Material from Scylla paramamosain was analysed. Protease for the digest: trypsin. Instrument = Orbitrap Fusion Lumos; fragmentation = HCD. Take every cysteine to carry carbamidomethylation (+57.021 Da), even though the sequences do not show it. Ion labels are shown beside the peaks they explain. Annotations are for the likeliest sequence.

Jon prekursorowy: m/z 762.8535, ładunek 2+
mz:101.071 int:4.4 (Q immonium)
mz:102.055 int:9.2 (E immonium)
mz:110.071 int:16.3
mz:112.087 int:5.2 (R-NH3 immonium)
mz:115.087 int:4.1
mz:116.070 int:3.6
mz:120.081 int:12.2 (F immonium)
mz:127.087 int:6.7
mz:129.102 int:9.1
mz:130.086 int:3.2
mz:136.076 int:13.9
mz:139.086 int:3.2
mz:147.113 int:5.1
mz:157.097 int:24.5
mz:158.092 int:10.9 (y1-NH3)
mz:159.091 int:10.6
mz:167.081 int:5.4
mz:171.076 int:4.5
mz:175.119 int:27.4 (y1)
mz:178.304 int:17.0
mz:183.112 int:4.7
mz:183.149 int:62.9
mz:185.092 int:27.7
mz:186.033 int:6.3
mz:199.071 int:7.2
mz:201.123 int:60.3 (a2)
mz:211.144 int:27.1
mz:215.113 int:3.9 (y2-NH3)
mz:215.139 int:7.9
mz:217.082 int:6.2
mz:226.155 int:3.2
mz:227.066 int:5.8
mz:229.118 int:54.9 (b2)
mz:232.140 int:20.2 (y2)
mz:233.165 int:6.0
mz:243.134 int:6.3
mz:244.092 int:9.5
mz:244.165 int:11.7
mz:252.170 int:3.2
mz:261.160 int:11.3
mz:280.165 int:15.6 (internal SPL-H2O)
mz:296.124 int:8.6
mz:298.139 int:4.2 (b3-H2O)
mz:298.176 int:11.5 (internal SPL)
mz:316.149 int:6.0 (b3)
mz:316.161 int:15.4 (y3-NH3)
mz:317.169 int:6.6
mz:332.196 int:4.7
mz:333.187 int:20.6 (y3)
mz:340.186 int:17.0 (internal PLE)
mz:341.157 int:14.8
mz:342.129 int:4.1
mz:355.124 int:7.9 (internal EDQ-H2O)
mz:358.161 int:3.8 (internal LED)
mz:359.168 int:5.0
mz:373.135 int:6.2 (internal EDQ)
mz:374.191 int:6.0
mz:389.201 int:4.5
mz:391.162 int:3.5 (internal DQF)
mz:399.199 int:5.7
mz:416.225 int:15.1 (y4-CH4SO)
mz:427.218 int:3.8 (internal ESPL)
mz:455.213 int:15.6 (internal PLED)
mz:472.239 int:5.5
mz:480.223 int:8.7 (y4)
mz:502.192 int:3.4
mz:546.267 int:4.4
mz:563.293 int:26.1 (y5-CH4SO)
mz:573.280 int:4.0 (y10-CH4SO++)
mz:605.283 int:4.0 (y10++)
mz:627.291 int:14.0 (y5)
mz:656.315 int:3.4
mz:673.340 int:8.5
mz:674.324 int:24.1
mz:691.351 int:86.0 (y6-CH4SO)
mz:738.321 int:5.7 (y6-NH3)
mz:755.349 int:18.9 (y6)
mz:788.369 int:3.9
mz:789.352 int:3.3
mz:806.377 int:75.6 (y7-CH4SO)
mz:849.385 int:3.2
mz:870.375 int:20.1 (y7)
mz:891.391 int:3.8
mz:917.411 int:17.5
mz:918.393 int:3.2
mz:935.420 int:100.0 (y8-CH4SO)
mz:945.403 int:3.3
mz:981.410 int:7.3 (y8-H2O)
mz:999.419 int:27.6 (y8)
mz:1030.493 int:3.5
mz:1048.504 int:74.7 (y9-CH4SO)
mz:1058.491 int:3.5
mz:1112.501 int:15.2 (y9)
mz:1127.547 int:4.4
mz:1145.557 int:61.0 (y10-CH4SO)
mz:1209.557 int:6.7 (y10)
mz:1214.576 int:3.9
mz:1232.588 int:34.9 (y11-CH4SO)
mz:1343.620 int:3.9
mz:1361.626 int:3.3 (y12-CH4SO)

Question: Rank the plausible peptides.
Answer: VESPLEDQFM[Oxidation]TGR [99%]

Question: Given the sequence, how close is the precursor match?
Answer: The theoretical m/z is 762.8536, which gives an error of -0.1 ppm.

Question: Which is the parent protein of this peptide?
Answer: 40S ribosomal protein S8 (O3P69_006801, A0AAW0U380), residues 158 to 170.